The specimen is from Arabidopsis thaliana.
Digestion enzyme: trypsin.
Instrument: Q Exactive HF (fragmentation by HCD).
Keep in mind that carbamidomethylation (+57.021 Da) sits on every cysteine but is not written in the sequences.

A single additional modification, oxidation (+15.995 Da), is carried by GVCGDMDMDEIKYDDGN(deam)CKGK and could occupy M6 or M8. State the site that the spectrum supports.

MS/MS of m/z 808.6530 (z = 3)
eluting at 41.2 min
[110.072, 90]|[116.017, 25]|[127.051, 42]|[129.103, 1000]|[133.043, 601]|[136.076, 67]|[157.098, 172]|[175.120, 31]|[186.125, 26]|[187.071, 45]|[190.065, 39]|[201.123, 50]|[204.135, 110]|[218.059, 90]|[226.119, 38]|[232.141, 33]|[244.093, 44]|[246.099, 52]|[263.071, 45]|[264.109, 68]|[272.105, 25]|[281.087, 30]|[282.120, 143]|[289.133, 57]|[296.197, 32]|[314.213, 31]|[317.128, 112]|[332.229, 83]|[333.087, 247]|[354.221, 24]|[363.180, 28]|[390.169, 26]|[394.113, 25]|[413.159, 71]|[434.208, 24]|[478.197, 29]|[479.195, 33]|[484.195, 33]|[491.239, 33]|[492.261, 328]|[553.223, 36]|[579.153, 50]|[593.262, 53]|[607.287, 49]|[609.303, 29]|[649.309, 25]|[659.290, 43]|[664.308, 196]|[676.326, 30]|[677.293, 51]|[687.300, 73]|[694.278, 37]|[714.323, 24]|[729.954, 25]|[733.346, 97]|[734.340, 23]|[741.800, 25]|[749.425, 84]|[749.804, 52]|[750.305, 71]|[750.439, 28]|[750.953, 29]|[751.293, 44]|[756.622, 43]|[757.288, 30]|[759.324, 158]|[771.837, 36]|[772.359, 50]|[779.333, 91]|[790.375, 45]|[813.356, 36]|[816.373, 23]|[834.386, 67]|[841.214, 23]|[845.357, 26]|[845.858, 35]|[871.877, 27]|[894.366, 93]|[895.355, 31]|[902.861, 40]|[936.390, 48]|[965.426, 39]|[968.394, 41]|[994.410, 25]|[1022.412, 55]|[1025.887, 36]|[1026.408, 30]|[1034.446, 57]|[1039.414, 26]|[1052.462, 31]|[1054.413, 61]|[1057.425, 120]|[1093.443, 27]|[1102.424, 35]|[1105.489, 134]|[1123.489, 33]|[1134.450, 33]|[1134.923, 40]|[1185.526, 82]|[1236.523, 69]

The ions y14^2 at 845.357 and y15^2 at 902.861 fit M8 and not M6. The position is M8, as in GVCGDMDM(ox)DEIKYDDGN(deam)CKGK.

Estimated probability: 0.95
Identified fragments: {"a2": 129.103, "imm(C(cam))": 133.043, "imm(Y)": 136.076, "b2": 157.098, "y2-18": 186.125, "internal-CG-28": 190.065, "y2": 204.135, "internal-CG": 218.059, "internal-DM(ox)": 263.071, "a3": 289.133, "b3": 317.128, "y3": 332.229, "internal-CGD": 333.087, "y7^2": 390.169, "y4": 492.261, "y10^2": 593.262, "y5": 607.287, "y6": 664.308, "y12^2": 714.323, "y19^3": 756.622, "b13-17^2": 757.288, "y13^2": 771.837, "y7": 779.333, "y14-64^2": 813.356, "y14^2": 845.357, "y14^2 isotope": 845.858, "y8": 894.366, "y15^2": 902.861, "y16-64^2": 936.390, "y16^2": 968.394, "y18-64^2": 1022.412, "y17^2": 1025.887, "y9-18": 1039.414, "y18^2": 1054.413, "y9": 1057.425, "y19^2": 1134.450, "y10": 1185.526}